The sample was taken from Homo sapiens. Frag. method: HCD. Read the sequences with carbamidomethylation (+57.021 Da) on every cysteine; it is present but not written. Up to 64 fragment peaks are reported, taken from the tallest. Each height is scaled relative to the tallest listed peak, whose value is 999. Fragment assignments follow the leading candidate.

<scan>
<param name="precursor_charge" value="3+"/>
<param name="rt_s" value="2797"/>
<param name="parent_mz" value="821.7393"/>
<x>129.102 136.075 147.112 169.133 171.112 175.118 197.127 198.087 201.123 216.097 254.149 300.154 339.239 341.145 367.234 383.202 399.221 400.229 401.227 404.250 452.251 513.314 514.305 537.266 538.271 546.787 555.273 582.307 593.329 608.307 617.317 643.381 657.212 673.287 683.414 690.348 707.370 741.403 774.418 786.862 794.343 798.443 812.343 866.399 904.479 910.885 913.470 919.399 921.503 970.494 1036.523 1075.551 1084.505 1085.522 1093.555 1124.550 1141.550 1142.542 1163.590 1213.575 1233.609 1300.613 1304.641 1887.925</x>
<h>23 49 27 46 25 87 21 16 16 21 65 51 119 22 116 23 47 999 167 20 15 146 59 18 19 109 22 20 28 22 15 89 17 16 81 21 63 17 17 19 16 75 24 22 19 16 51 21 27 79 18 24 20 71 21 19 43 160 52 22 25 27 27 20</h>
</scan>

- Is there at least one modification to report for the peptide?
  Yes, it is modified: deamidation on N16.

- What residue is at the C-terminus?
  Arginine (R)

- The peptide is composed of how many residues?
  The peptide has 25 residues.

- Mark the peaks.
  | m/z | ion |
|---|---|
| 169.133 | a2 |
| 171.112 | int. GL |
| 175.118 | y1 |
| 197.127 | b2 |
| 198.087 | int. TN-H2O |
| 216.097 | int. TN |
| 254.149 | b3 |
| 339.239 | a4 |
| 341.145 | int. PEN |
| 367.234 | b4 |
| 383.202 | y3-NH3 |
| 399.221 | int. DGLI |
| 400.229 | y3 |
| 513.314 | y4 |
| 555.273 | int. PENLT |
| 593.329 | b6 |
| 683.414 | y6 |
| 690.348 | b7-NH3 |
| 707.370 | b7 |
| 798.443 | y7 |
| 904.479 | b9-NH3 |
| 913.470 | y8 |
| 921.503 | b9 |
| 970.494 | y9 |
| 1075.551 | b11-NH3 |
| 1085.522 | y10 |
| 1142.542 | y11 |
| 1163.590 | b12 |
| 1213.575 | y12 |
| 1233.609 | b13-NH3 |
| 1300.613 | y13 |
| 1304.641 | b14-NH3 |

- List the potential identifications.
  PVGLPENLTNGASAGN(deam)GDDGLIPQR
Certainty: almost certain, 99%
Other possibilities: n/a

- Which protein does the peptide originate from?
  POTE ankyrin domain family member B2 (POTEB2, H3BUK9), residues 389 to 413; the same sequence is also encoded elsewhere (other genes: 4).